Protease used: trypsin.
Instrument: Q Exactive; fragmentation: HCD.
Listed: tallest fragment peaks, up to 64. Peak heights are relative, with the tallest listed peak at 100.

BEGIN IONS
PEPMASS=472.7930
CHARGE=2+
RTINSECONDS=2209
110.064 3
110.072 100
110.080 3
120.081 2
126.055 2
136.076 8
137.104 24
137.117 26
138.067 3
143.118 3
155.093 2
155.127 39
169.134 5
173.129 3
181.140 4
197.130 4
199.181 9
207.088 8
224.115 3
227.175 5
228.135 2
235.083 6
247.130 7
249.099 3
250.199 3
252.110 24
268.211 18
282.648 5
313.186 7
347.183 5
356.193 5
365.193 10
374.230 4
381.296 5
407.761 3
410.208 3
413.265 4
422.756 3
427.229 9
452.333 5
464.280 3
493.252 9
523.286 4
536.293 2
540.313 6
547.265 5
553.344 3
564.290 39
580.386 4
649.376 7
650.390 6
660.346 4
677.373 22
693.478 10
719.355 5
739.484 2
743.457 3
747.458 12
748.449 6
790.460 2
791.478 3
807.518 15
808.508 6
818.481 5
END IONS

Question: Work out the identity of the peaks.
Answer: 155.127 is y1 +K(+8), 268.211 is y2 +L, 381.296 is y3 +L, 452.333 is y4 +A, 580.386 is y5 +Q, 693.478 is y6 +I, 807.518 is y7 +N, 252.110 is b2 +HN, 365.193 is b3 +I, 493.252 is b4 +Q, 247.130 is b4^2, 564.290 is b5 +A, 282.648 is b5^2, 677.373 is b6 +L, 790.460 is b7 +L, 137.117 is y1-H2O, 250.199 is y2-H2O, 235.083 is b2-NH3, 347.183 is b3-H2O, 547.265 is b5-NH3, 660.346 is b6-NH3, 224.115 is a2, 536.293 is a5, 649.376 is a6, 464.280 is p-NH3^2, 199.181 is int LL-CO, 227.175 is int LL, 228.135 is int NI, 313.186 is int IQA, 356.193 is int NIQ, 427.229 is int NIQA, 110.072 is imm H

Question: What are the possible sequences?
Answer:
  HNIQALLK(+8) [99%]

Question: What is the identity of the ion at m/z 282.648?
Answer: m/z 282.648 corresponds to b5^2, i.e. the first 5 residues (HNIQA), charge 2+.

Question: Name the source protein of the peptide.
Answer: cAMP-dependent protein kinase type I-alpha regulatory subunit (PRKAR1A, P10644), residues 25 to 32.